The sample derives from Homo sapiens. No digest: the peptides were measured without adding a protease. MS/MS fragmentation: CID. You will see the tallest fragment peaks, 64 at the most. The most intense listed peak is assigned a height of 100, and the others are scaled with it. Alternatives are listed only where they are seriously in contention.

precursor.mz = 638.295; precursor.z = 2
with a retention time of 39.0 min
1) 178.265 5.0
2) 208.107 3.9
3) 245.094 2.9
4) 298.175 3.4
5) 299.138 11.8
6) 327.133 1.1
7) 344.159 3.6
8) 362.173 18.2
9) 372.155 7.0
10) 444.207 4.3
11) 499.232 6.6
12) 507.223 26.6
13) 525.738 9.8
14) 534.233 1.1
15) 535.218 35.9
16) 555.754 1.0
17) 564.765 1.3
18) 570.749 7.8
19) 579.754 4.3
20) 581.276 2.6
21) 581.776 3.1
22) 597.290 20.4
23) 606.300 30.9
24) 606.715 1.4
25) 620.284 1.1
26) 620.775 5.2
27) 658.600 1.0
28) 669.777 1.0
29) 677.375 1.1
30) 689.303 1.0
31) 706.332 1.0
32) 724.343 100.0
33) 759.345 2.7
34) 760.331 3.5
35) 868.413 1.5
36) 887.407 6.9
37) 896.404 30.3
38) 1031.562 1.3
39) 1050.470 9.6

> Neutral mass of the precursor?
Neutral mass: 1274.575 Da; formula: (m/z − 1.00728) × 2.

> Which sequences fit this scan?
QPYYPQHPM[Oxidation]V
Estimated confidence: very high, 99%

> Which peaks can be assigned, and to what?
362.17 -> y3, 499.23 -> y4, 724.34 -> y6, 887.41 -> y7, 444.21 -> y7 2+, 1050.47 -> y8, 525.74 -> y8 2+, 579.75 -> b9 2+, 298.18 -> y3-CH4SO, 208.11 -> b2-H2O, 372.16 -> b3-NH3, 534.23 -> b4-H2O, 535.22 -> b4-NH3, 759.35 -> b6-H2O, 760.33 -> b6-NH3, 896.40 -> b7-H2O, 570.75 -> b9-H2O 2+, 245.09 -> PM[Oxidation] internal, 299.14 -> YY-CO internal, 327.13 -> YY internal

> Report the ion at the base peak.
m/z 724.343 represents y6, namely the last 6 residues (PQHPMV), charge 1+.

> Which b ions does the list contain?
b9.

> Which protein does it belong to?
Nuclear factor of activated T-cells, cytoplasmic 2 (NFATC2, Q13469), residues 705 to 714.